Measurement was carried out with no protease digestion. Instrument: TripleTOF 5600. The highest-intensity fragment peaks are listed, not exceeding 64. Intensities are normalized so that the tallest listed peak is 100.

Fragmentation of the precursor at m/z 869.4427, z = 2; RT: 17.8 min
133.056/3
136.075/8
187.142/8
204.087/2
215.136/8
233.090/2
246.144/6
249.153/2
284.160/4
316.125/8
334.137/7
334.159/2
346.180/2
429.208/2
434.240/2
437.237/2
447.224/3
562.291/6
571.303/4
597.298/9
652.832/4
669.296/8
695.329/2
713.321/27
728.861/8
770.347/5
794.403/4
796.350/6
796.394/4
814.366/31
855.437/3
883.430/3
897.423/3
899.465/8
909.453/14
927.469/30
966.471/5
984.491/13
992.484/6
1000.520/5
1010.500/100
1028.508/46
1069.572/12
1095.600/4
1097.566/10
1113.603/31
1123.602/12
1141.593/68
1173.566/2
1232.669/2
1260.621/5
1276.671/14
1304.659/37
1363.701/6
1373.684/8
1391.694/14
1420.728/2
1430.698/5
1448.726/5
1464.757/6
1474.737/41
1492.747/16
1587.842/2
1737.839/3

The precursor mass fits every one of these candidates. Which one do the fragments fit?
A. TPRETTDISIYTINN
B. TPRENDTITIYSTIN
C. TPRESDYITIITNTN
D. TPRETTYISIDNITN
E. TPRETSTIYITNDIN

Candidate B, TPRENDTITIYSTIN. Matched b and y ions per candidate: 1 for A, 14 for B, 3 for C, 2 for D and 3 for E.

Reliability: very high
Explained peaks:
133.056,y1
136.075,imm. Y
246.144,y2
434.240,y4
562.291,b10-H2O++
571.303,b10++
597.298,y5
652.832,b11++
695.329,b6-H2O
713.321,b6
794.403,y7-NH3
796.350,b7-H2O
814.366,b7
899.465,a8
909.453,b8-H2O
927.469,b8
1000.520,a9
1010.500,b9-H2O
1028.508,b9
1113.603,a10
1123.602,b10-H2O
1141.593,b10
1276.671,a11
1304.659,b11
1363.701,a12
1373.684,b12-H2O
1391.694,b12
1464.757,a13
1474.737,b13-H2O
1492.747,b13
1587.842,b14-H2O